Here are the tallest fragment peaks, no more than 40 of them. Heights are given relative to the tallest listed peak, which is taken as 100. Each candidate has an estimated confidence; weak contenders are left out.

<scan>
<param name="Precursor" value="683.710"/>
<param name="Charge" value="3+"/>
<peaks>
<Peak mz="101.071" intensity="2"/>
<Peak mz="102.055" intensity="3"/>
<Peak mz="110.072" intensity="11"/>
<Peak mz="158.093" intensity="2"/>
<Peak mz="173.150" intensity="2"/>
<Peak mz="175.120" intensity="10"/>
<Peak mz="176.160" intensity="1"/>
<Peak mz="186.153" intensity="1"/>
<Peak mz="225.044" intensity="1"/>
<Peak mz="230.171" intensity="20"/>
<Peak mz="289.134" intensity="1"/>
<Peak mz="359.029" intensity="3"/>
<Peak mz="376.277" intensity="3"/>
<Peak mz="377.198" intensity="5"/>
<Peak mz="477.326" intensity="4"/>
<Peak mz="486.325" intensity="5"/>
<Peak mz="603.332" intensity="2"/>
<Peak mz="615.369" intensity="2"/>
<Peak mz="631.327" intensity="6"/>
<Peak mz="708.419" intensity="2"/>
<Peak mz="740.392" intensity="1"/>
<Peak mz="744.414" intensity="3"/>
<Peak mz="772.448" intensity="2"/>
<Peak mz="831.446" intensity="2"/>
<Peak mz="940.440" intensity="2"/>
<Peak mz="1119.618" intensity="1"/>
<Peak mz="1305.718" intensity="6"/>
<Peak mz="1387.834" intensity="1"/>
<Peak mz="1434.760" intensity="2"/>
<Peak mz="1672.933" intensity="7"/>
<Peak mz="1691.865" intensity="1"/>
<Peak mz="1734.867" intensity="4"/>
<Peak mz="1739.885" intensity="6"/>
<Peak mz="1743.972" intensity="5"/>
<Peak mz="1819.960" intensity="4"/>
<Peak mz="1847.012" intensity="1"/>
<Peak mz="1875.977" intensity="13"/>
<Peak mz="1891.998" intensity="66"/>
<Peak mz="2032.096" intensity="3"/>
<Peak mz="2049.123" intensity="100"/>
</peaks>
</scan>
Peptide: K[TMT6plex]QEESVQK[TMT6plex]QEAMR
Conf.: 0.60
Runners-up: [TMT6plex]-KQEESVQK[TMT6plex]QEAMR [0.35]
Localization is not certain.
Assigned peaks for the first candidate: 2049.123 -> prec+, 230.171 -> intact tag, 175.120 -> y1+, 1672.933 -> b10+, 1305.718 -> y9+, 377.198 -> y3+, 1743.972 -> b11+, 486.325 -> b2+, 102.055 -> immonium E, 744.414 -> b4+, 1434.760 -> y10+, 158.093 -> y1-NH3+, 708.419 -> b8++, 772.448 -> b9++, 831.446 -> b5+, 615.369 -> b3+, 101.071 -> immonium Q, 1691.865 -> y12+, 289.134 -> y2-NH3+, 1119.618 -> y7+

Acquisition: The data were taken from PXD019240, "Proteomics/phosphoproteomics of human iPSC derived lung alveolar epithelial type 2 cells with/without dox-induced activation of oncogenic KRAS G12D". The sample was sourced from Homo sapiens. Recorded for this sample: strain: iPSC line with NKX2-1 GFP and SFTPC tdTomato reporters; material: iPSC-derived alveolar epithelial type 2 cells; genotype: doxycycline-inducible KRAS G12D in AAVS1; extract: whole proteome; tmt mix: doxycycline vs vehicle. Peptides were generated by digestion with trypsin. Acquisition instrument: Q Exactive HF-X. Fragments with a clear isotope pattern were recalculated as singly charged ions.